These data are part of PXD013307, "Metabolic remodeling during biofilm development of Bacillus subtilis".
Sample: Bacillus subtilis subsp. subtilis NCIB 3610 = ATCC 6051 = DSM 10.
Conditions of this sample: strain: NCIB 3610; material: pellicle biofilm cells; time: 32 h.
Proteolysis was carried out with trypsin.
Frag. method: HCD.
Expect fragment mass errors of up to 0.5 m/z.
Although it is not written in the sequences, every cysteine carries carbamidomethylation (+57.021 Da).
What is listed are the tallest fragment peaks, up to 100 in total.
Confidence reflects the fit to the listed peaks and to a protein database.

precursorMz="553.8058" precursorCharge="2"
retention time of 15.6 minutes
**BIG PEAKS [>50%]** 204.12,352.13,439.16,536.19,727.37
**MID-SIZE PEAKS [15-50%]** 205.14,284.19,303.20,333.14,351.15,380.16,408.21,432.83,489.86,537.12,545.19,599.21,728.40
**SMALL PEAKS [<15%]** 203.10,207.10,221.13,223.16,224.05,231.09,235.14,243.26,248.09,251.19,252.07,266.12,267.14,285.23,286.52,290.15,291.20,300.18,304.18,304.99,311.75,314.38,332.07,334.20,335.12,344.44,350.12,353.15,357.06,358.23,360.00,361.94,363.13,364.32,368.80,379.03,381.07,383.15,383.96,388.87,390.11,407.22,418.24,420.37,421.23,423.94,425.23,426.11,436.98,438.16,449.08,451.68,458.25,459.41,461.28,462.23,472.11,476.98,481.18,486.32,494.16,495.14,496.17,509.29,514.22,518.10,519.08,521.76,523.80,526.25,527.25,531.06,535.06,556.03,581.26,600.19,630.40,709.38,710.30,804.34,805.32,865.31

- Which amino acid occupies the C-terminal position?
  Lysine [K].

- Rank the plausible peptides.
  GANHPVIDRK, probability 0.99

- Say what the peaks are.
  303.20	y2
352.13	a4
363.13	b4-NH3
380.16	b4
381.07	b4 13C
418.24	y3
432.83	y7 2+
489.86	y8 2+
531.06	y4
545.19	parent-H2O 2+
630.40	y5
727.37	y6
728.40	y6 13C
804.34	b8
805.32	b8 13C

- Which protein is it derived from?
  Carbamoyl phosphate synthase arginine-specific small chain (carA, P36838), residues 260 to 269.

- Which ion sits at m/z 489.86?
  m/z 489.86 = y8 2+; the last 8 residues (NHPVIDRK), charge 2+.

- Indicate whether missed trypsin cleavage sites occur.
  Missed cleavage count: 1; located after R9.